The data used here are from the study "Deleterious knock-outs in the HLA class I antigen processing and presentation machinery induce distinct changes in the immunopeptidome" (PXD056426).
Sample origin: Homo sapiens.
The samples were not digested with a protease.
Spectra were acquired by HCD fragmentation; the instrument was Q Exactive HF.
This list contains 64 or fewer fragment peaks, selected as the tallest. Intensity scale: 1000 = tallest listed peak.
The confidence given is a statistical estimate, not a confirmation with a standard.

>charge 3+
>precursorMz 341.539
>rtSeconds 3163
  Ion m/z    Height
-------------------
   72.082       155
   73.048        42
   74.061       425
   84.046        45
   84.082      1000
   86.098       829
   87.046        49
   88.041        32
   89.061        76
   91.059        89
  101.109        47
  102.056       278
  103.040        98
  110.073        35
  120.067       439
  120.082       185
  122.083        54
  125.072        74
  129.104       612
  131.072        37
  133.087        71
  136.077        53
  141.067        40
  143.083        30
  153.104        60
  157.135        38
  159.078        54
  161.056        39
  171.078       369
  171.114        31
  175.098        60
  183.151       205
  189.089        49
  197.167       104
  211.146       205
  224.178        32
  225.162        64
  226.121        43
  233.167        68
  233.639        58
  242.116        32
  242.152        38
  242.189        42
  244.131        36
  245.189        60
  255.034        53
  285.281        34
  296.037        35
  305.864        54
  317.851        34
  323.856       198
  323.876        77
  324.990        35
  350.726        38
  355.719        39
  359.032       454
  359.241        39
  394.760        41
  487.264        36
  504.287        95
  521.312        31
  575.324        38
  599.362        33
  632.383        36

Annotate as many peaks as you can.
120.067 -> y1 +T, 242.189 -> b2 +KL, 504.287 -> b4 +FD, 632.383 -> b5 +K, 102.056 -> y1-H2O, 189.089 -> y2-H2O, 224.178 -> b2-H2O, 225.162 -> b2-NH3, 487.264 -> b4-NH3, 244.131 -> b4-NH3(2+), 101.109 -> a1, 74.061 -> imm T, 84.082 -> imm K-NH3, 86.098 -> imm L/I, 88.041 -> imm D, 120.082 -> imm F

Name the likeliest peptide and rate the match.
KLFDKIAST (near certain, 98%)

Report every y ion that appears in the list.
y1.

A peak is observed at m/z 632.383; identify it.
The ion observed at m/z 632.383 is b5. It represents the first 5 residues (KLFDK), charge 1+.

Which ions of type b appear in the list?
b2, b4 and b5.